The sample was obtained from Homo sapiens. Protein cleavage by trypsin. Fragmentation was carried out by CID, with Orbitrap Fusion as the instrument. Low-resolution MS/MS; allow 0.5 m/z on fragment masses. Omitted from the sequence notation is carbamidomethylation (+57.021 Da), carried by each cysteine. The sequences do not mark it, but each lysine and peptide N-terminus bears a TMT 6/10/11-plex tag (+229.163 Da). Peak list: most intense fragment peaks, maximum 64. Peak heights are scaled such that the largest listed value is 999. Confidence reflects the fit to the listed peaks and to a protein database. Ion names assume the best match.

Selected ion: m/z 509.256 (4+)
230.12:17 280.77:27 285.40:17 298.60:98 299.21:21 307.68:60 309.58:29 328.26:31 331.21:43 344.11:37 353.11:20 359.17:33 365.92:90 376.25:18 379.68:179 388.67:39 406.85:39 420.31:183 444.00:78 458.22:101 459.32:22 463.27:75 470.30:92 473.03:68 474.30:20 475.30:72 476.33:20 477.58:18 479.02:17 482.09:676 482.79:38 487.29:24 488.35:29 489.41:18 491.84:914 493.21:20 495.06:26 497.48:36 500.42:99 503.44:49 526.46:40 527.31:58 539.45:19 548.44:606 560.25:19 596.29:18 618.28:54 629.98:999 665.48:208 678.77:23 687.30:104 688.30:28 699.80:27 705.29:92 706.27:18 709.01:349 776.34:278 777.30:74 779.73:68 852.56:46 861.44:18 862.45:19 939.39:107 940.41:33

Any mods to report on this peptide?
The answer is no.

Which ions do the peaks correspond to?
b1 at 359.17, y9³⁺ at 365.92, y10³⁺ at 420.31, b2 at 458.22, b2 isotope at 459.32, y7²⁺ at 463.27, b6²⁺ at 470.30, y8²⁺ at 491.84, y9²⁺ at 548.44, b3 at 618.28, y10²⁺ at 629.98, y11²⁺ at 665.48, b4-H2O at 687.30, b4-H2O isotope at 688.30, b4 at 705.29, b4 isotope at 706.27, y12²⁺ at 709.01, b5 at 776.34, b5 isotope at 777.30, b13²⁺ at 852.56, b6 at 939.39, b6 isotope at 940.41

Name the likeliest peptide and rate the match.
  EVCSAYLGLHDNDRR (confidence 99%)

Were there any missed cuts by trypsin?
1, located after R14.

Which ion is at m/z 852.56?
For m/z 852.56, the assignment is b13²⁺: the first 13 residues (EVCSAYLGLHDND), charge 2+.